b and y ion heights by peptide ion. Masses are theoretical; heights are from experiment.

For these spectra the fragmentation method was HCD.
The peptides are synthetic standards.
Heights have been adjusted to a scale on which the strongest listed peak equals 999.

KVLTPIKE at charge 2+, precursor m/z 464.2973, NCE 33
* 148.060 <193> [y1]
* 228.171 <161> [b2]
* 276.155 <999> [y2]
* 341.255 <129> [b3]
* 389.239 <64> [y3]
* 442.302 <290> [b4]
* 486.292 <967> [y4]
* 539.355 <97> [b5]
* 587.340 <322> [y5]
* 652.439 <290> [b6]
* 700.424 <387> [y6]
* 799.492 <226> [y7]

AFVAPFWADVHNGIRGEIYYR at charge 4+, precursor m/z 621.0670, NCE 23
* 219.113 <298> [b2]
* 318.181 <239> [b3]
* 389.218 <75> [b4]
* 614.330 <15> [y4]
* 620.825 <641> [y10^2]
* 665.999 <60> [y16^3]
* 689.355 <45> [y11^2]
* 698.350 <999> [y17^3]
* 722.029 <552> [y18^3]
* 738.889 <15> [y12^2]
* 755.052 <432> [y19^3]
* 796.402 <45> [y13^2]
* 831.921 <75> [y14^2]
* 924.961 <75> [y15^2]
* 998.495 <30> [y16^2]

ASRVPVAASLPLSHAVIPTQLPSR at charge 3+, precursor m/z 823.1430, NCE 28
* 175.119 <61> [y1]
* 359.204 <61> [y3]
* 414.246 <30> [b4]
* 420.240 <30> [b9^2]
* 472.288 <30> [y4]
* 525.309 <30> [b11^2]
* 609.851 <121> [y11^2]
* 610.367 <151> [b6]
* 653.367 <61> [y12^2]
* 693.896 <182> [b14^2]
* 729.415 <666> [b15^2]
* 758.436 <182> [y14^2]
* 778.949 <575> [b16^2]
* 798.447 <999> [y7]
* 835.491 <303> [b17^2]
* 839.473 <61> [b9]
* 911.531 <363> [y8]
* 952.557 <363> [b10]
* 1010.599 <454> [y9]
* 1027.591 <30> [y20^2]
* 1055.113 <30> [b21^2]
* 1081.636 <333> [y10]
* 1162.694 <91> [b12]
* 1218.695 <91> [y11]
* 1249.726 <212> [b13]
* 1305.727 <61> [y12]
* 1515.864 <61> [y14]

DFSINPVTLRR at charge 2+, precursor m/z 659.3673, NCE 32
* 175.119 <170> [y1]
* 263.103 <140> [b2]
* 350.135 <190> [b3]
* 371.240 <140> [y6^2]
* 428.262 <100> [y7^2]
* 444.304 <10> [y3]
* 463.219 <10> [b4]
* 484.804 <70> [y8^2]
* 528.320 <140> [y9^2]
* 545.352 <30> [y4]
* 577.262 <10> [b5]
* 601.854 <999> [y10^2]
* 644.420 <10> [y5]
* 741.473 <130> [y6]
* 855.516 <80> [y7]
* 968.600 <10> [y8]
* 1055.632 <10> [y9]
* 1143.616 <30> [b10]